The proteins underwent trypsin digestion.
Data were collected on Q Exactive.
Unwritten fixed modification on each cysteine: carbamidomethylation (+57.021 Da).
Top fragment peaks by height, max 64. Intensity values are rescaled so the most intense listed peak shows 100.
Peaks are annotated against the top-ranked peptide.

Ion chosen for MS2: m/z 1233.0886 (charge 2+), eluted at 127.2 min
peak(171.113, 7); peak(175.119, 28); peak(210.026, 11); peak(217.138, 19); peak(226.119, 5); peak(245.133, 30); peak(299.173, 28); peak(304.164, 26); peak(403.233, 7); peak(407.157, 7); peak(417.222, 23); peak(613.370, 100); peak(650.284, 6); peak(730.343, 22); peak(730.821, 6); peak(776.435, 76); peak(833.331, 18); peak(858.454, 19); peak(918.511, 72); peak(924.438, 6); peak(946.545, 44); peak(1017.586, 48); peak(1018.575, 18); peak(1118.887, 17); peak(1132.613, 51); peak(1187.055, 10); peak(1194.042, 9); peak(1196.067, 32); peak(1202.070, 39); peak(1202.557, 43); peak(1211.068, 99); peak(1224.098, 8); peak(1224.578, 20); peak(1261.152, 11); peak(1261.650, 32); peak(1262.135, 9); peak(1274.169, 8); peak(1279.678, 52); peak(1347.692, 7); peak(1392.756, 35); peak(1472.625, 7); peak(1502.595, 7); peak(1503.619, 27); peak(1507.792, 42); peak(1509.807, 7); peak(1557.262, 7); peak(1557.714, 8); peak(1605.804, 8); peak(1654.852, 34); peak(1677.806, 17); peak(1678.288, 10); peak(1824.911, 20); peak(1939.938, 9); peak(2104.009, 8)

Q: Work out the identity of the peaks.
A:
y1 +R	175.119
y2 +E	304.164
y3 +V	403.233
y5 +PL	613.370
y6 +Y	776.435
y8 +GI	946.545
y9 +A	1017.586
y10 +D	1132.613
y11 +F	1279.678
y12 +L	1392.756
y13 +D	1507.792
y14 +F	1654.852
b2 +GL	171.113
b3 +Q	299.173
y11-H2O	1261.650
y20-NH3²⁺	1196.067
precursor-H2O²⁺	1224.098
precursor-NH3²⁺	1224.578
int QYD	407.157

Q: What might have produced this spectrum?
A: GLQYDSM(ox)FDLFDAGIYPLVER
Match probability: 0.99

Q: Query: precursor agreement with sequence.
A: The calculated m/z equals 1233.0883; accordingly, the error equals +0.2 ppm.

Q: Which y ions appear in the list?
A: y1, y2, y3, y5, y6, y8, y9, y10, y11, y12, y13 and y14.

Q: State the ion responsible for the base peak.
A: For m/z 613.370, the assignment is y5: the last 5 residues (PLVER), charge 1+.